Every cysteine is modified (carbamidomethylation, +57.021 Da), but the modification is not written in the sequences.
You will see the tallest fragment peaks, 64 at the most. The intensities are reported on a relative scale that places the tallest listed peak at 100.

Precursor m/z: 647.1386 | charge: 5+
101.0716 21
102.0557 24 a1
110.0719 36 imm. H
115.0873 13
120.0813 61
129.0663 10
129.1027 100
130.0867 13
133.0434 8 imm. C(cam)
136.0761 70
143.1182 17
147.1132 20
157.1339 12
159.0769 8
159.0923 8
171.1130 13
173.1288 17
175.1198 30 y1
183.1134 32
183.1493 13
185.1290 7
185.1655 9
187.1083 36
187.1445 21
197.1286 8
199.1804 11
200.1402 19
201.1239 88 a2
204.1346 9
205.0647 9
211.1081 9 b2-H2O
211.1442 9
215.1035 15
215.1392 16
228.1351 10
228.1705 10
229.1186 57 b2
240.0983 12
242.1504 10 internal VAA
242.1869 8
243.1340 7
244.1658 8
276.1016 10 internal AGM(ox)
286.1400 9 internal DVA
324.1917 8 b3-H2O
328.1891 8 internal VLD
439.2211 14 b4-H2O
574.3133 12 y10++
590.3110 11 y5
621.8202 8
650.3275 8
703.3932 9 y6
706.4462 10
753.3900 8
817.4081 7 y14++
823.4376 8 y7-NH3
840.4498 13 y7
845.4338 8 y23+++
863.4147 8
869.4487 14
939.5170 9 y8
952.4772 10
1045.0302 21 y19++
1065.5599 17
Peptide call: EVLDVAAGM(ox)IKPGVTTEEIDHAVHLACIAR
Estimated probability: 90%
Modifications: oxidation on M9 | Theoretical neutral mass: 3230.6428 Da | Mass error: +4.3 ppm | Matched intensity: 36% | Bonds covered: 10 of 29 | From protein: Methionine aminopeptidase 1 (METAP1, P53582)

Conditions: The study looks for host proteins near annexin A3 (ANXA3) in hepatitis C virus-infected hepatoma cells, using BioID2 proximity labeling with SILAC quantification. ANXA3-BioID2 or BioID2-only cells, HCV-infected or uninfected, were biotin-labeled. Sample details: organism: Homo sapiens; hepatitis C virus; strain: Huh7.5; material: cell lysate streptavidin pull-down; extract: biotinylated proteins, streptavidin enrichment, in-gel trypsin digest. The enzyme used for digestion was trypsin. Precursors were fragmented using HCD; instrument: Q Exactive.